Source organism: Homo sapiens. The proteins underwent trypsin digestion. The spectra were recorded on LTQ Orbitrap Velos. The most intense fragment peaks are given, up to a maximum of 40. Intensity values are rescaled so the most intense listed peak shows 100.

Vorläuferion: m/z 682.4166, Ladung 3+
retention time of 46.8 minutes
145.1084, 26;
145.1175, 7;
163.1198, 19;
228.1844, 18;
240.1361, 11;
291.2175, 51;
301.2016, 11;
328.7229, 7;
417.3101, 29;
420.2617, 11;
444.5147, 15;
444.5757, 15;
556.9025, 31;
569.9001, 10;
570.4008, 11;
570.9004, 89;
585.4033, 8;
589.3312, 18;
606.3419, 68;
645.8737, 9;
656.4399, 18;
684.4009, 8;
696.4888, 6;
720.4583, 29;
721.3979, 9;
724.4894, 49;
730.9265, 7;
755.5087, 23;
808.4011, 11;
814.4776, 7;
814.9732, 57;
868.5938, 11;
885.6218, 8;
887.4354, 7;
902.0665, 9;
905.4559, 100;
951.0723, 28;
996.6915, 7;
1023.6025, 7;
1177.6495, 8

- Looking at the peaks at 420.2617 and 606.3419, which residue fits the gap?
  The spacing comes out at 186.0802. That corresponds to tryptophan (W), residue mass 186.0793.

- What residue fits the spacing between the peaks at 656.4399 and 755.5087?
  Gap: 99.0688 | Match: valine (V) | Residue mass: 99.0684

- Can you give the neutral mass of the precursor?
  Neutral mass = 3 × (m/z − 1.00728) = 2044.228 Da.

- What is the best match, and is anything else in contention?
  (itraq4)-K(itraq4)PAAVLK(itraq4)PSDWEK(itraq4) (confidence 99%)

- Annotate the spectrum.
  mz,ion
905.4559,y6
570.9004,b7^2+
606.3419,y3
814.9732,y12^2+
291.2175,y1
724.4894,int(PAAVLK(itraq4))
720.4583,b10^2+
417.3101,b1
755.5087,b5
589.3312,y7^2+
656.4399,b4
420.2617,y2
868.5938,b6
240.1361,int(PAA)
808.4011,y5
645.8737,y8^2+
585.4033,b3
1177.6495,y7
730.9265,y10^2+
328.7229,b4^2+

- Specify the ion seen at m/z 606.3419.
  The peak at m/z 606.3419 comes from y3, that is, the last 3 residues (WEK), charge 1+.